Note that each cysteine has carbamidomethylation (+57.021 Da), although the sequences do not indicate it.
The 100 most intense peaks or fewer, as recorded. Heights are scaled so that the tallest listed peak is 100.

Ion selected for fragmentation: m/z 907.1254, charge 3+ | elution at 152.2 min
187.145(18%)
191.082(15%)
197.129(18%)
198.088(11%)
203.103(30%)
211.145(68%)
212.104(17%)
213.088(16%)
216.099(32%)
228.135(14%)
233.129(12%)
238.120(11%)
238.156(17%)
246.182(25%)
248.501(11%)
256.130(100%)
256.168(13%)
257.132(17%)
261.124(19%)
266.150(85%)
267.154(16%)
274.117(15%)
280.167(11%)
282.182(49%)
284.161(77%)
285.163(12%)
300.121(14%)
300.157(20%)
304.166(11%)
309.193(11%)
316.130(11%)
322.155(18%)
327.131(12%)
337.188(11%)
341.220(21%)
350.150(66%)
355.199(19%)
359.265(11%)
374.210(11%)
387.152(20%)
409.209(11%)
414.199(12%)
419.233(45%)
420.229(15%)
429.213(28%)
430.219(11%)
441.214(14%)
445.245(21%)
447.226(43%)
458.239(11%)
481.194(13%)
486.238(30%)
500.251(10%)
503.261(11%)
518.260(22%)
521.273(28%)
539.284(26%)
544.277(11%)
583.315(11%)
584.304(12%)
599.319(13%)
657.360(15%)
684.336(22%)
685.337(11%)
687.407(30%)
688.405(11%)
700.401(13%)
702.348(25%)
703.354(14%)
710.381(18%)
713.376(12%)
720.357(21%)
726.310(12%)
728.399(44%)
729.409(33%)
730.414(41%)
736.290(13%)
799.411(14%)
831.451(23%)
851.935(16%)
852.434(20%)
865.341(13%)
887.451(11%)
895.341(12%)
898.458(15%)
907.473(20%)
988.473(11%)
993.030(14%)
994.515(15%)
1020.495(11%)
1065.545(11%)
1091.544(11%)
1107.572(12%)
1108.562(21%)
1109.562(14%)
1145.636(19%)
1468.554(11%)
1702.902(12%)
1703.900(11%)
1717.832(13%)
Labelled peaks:
  730.414 y6
  831.451 y7
  994.515 y8
  1108.562 y9
  300.157 b3
  486.238 b4
  599.319 b5
  898.458 b8
  713.376 y6-NH3
  1091.544 b10-H2O
  458.239 a4
  1109.562 y9 isotope
Putative peptide: GLEWIGEINPNSSTINYTPSLKDK(carb) (tentative, 40%)

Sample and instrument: Protein digestion was performed with trypsin. How were the spectra acquired? On Q Exactive HF, using HCD.